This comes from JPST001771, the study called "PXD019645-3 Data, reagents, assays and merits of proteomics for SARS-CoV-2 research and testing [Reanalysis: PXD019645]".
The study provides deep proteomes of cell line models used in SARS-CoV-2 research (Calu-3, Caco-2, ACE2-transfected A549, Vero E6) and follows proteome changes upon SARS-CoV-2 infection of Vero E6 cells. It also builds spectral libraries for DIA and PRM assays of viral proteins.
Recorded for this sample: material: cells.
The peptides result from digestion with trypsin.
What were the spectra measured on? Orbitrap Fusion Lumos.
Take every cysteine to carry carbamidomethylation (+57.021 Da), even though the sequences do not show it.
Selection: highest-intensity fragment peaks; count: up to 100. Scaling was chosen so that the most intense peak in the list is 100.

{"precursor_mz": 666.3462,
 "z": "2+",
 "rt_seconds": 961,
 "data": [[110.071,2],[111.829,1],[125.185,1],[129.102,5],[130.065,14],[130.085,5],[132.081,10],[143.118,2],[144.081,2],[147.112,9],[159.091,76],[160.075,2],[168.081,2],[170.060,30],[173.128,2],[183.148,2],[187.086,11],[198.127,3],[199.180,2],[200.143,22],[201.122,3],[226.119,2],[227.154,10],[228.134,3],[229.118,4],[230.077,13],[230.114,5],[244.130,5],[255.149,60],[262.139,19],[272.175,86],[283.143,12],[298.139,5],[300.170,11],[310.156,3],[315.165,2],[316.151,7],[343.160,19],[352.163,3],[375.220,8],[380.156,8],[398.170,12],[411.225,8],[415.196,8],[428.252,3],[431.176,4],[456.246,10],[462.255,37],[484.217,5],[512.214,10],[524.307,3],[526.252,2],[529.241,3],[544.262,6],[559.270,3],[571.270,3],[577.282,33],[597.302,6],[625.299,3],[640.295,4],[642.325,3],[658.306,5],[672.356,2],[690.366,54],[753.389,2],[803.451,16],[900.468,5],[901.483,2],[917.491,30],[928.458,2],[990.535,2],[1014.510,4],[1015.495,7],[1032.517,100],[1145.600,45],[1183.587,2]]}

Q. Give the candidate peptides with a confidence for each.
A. WLDNILDSLDK, secure, 99%

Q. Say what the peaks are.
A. 129.102 = y1-H2O+ | 130.085 = y1-NH3+ | 147.112 = y1+ | 159.091 = immonium W | 173.128 = int(SL-CO) | 201.122 = int(SL) | 228.134 = int(NI) | 229.118 = int(LD) | 230.077 = int(DN) | 244.130 = y2-H2O+ | 262.139 = y2+ | 272.175 = a2+ | 298.139 = int(LDS-H2O) | 300.170 = b2+ | 316.151 = int(LDS) | 343.160 = int(LDN) | 375.220 = y3+ | 415.196 = b3+ | 431.176 = int(DSLD) | 456.246 = int(LDNI) | 462.255 = y4+ | 512.214 = b4-NH3+ | 529.241 = b4+ | 559.270 = y5-H2O+ | 577.282 = y5+ | 625.299 = b5-NH3+ | 642.325 = b5+ | 672.356 = y6-H2O+ | 690.366 = y6+ | 803.451 = y7+ | 900.468 = y8-NH3+ | 917.491 = y8+ | 1014.510 = y9-H2O+ | 1015.495 = y9-NH3+ | 1032.517 = y9+ | 1145.600 = y10+

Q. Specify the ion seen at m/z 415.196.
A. At m/z 415.196 the ion is b3+, which denotes the first 3 residues (WLD), charge 1+.

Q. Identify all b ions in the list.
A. b2, b3, b4 and b5.

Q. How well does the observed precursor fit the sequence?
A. The mass error is +0.7 ppm, as the calculated m/z is 666.3457.